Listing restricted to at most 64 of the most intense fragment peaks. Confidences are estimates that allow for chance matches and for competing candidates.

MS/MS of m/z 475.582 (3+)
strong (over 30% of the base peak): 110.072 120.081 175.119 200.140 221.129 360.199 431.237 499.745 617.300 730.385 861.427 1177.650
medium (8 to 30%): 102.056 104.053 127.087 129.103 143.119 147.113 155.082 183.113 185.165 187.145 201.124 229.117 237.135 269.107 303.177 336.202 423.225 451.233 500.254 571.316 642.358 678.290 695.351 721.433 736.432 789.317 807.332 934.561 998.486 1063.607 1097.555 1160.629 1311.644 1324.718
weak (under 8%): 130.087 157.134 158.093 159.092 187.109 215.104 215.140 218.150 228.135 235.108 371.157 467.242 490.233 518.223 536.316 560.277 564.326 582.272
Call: LDVVHMLGEAGGAR 0.99
Mods: none
Calculated mass: 1423.7242 Da
Cleavages seen: 12 of 13
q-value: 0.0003
Neutral mass: 1423.724 Da
Order not shown by the fragments: G12-A13
Assignments: y8 730.39; y9 861.43; y7 617.30; y10²⁺ 499.75; y5 431.24; H immonium 110.07; y4 360.20; y1 175.12; a2 201.12; y13 1311.64; b2 229.12; y10 998.49; E immonium 102.06; int. VVH 336.20; int. HM 269.11; int. DVVH 451.23; y11 1097.56; int. VH 237.14; y3 303.18; b6 695.35; M immonium 104.05; y6 560.28; int. DV-CO 187.11; int. DV 215.10; int. VVHM 467.24; y1-NH3 158.09

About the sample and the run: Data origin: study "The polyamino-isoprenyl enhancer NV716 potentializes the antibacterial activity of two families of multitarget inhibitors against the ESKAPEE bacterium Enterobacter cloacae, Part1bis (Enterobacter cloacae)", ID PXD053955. Sample origin: Enterobacter cloacae. Proteolysis was carried out with trypsin. Mass spectrometer used: Q Exactive Plus. The software merged each recognised isotope cluster into one peak at charge 1.